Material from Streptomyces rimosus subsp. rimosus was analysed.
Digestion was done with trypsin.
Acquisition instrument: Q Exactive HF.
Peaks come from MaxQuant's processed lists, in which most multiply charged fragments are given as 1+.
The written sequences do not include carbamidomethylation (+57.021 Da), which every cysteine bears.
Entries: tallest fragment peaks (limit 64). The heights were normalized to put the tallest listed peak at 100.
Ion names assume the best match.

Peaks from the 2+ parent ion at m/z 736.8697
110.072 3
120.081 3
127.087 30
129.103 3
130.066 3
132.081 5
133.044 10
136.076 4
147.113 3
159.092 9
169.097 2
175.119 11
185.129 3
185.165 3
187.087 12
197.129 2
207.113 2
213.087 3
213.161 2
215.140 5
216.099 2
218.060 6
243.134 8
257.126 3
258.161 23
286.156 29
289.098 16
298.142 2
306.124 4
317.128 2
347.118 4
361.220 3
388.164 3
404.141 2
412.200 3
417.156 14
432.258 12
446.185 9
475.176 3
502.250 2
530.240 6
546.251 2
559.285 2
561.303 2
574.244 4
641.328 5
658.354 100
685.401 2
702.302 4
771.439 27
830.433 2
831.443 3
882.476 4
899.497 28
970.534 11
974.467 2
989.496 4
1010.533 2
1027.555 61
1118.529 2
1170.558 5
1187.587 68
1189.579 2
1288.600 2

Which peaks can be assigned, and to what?
175.119 y(1) +R, 361.220 y(3) +SV, 432.258 y(4) +A, 561.303 y(5) +E, 658.354 y(6) +P, 771.439 y(7) +I, 899.497 y(8) +Q, 970.534 y(9) +A, 1027.555 y(10) +G, 1187.587 y(11) +C, 286.156 b(2) +VW, 446.185 b(3) +C, 574.244 b(5) +GA, 702.302 b(6) +Q, 641.328 y(6)-NH3, 882.476 y(8)-NH3, 1010.533 y(10)-NH3, 1170.558 y(11)-NH3, 258.161 a(2), 546.251 a(5), 218.060 int. CG, 257.126 int. GAQ, 289.098 int. CGA, 298.142 int. PEA, 347.118 int. WC, 404.141 int. WCG, 417.156 int. CGAQ, 475.176 int. WCGA, 133.044 Imm-C(cam), 159.092 Imm-W

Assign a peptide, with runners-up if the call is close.
  VWCGAQIPEASVR | confident

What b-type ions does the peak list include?
b2, b3, b5 and b6.

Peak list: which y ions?
y1, y3, y4, y5, y6, y7, y8, y9, y10 and y11.

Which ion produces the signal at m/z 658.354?
The ion y(6) gives the peak at m/z 658.354; it corresponds to the last 6 residues (PEASVR), charge 1+.